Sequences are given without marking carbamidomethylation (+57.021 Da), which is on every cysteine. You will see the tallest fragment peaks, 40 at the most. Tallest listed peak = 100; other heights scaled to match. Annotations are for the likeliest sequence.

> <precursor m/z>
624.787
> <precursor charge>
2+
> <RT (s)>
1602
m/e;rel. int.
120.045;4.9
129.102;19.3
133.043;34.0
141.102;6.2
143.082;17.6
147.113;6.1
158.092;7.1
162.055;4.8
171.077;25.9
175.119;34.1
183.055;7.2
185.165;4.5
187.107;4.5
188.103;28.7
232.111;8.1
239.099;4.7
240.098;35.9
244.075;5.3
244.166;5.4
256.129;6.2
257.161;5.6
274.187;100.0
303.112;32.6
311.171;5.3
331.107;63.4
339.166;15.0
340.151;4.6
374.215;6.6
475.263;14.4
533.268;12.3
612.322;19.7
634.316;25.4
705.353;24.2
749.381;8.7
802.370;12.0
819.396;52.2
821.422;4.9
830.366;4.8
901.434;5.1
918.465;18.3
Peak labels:
175.119,y1 +R
274.187,y2 +V
533.268,y5 +GSD
634.316,y6 +T
705.353,y7 +A
819.396,y8 +N
918.465,y9 +V
171.077,b2 +(+26.02)-SG
331.107,b3 +C
158.092,y1-NH3
257.161,y2-NH3
802.370,y8-NH3
901.434,y9-NH3
143.082,a2
303.112,a3
133.043,immonium C(cam)
Best match: (+26.02)-SGCVNATGSDVR [probable, 85%]
PTMs: an acetaldehyde adduct on the N-terminus
Calculated mass: 1247.5564 Da
Intensity explained: 67%
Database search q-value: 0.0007
Protein match: Glycine reductase complex protein GrdC (grdC, Q73R51)
Position in protein: 244-255
Organism: Treponema denticola
Neutral mass: 1247.559 Da
Residues the ladder does not order: S1-G2, G8-D10

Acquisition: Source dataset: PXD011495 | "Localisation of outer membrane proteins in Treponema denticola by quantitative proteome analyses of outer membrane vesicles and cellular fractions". The sample comes from Treponema denticola ATCC 35405. Conditions of this sample: strain: ATCC 35405. Peptides were produced with trypsin as the protease. Fragmentation by HCD; spectra measured on Q Exactive.